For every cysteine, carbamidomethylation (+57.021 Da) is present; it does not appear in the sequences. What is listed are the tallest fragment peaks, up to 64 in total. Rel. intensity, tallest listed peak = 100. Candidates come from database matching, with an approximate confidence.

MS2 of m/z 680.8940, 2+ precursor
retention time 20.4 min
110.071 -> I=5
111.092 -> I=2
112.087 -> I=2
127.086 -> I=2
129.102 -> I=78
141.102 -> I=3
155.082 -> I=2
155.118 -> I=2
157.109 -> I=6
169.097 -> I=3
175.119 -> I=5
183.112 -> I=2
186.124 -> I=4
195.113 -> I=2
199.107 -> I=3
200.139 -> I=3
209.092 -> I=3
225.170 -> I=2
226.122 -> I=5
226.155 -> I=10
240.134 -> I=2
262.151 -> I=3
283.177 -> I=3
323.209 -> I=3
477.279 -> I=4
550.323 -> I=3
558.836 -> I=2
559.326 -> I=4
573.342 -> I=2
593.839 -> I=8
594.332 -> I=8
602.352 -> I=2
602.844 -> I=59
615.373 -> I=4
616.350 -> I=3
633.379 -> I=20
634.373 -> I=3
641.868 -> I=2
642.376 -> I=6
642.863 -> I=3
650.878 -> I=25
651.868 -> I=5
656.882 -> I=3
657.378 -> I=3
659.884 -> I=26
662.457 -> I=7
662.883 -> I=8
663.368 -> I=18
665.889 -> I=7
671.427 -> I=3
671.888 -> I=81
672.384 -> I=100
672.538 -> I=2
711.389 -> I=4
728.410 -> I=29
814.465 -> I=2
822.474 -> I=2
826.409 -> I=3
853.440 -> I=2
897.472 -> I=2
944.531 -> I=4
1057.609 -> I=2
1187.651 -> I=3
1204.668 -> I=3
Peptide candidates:
1) RIFPVDKSRSR (99%)
PTMs: none
Chemical formula: C59H101N21O16
Monoisotopic mass: 1359.7735 Da
Error: -0.1 ppm
Cleavages seen: 5 of 10
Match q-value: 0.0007
From protein: DDB1- and CUL4-associated factor 13 (DCAF13, Q9NV06)
Protein positions: 307-317
Stretches of unproven order: I2-F3, P4-D6, K7-R9
Ion assignments:
* 112.087 = R-NH3 immonium
* 157.109 = y1-H2O
* 175.119 = y1
* 262.151 = y2
* 550.323 = b9²⁺
* 593.839 = b10²⁺
* 594.332 = y10-NH3²⁺
* 602.844 = y10²⁺
* 615.373 = y5-H2O
* 616.350 = y5-NH3
* 633.379 = y5
* 671.888 = precursor-H2O²⁺
* 672.384 = precursor-NH3²⁺
* 711.389 = b6-NH3
* 728.410 = b6
* 944.531 = y8
* 1187.651 = y10-NH3

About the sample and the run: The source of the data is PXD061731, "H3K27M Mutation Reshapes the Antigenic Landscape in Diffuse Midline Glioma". The biological source of the sample is Homo sapiens. The sample: strain: BT245; material: cells; genotype: H3K27M knockout (mutant H3F3A allele disrupted); health: diffuse midline glioma, H3K27-altered; treatment: untreated; medium: tumour stem medium; extract: HLA class I immunoprecipitation (W6/32). Sample preparation did not include digestion with a protease. Recorded with HCD fragmentation (instrument: Orbitrap Exploris 480).